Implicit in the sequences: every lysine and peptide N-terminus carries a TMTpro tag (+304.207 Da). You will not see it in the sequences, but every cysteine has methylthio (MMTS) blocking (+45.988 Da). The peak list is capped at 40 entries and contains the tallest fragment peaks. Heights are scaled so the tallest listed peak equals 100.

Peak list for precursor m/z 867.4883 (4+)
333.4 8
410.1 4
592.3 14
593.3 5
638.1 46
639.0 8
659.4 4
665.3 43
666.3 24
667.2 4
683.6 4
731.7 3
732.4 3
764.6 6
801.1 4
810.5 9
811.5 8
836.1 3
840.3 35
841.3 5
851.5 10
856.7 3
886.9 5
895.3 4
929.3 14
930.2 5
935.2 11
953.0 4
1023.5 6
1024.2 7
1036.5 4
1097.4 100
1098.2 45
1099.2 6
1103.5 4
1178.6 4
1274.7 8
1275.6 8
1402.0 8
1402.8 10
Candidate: GSTFLPEPLKPQAAFPPQSSLPPPAQR
Conf.: 90%
Lower-ranked matches: none found
Theoretical neutral mass: 3465.9270 Da
Error: -0.8 ppm
Share of listed intensity explained: 60%
Bonds covered: 6 of 26
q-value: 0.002
Neutral mass: 3465.924 Da
Residues whose order the peaks leave open: G1-L5, P6-E7, P8-K10, P11-A14, P16-L21, P22-R27
Peak labels:
333.4 → y6^2+
638.1 → y12^2+
665.3 → y6
666.3 → y6 isotope
810.5 → b5
840.3 → b10^2+
895.3 → y17^2+
1023.5 → b14^2+
1036.5 → b7
1097.4 → b15^2+
1274.7 → y12
1275.6 → y12 isotope
1402.0 → b21^2+

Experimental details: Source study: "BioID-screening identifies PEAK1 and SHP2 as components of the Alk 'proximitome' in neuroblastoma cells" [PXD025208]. The sample comes from Homo sapiens. Sample conditions: strain: neuroblastoma cell line expressing inducible ALK-BirA*; material: cells; extract: streptavidin pull-down of biotinylated proteins. Enzyme: trypsin. MS/MS on Orbitrap Fusion Lumos, fragmentation by CID. Expect fragment mass errors of up to 0.5 m/z.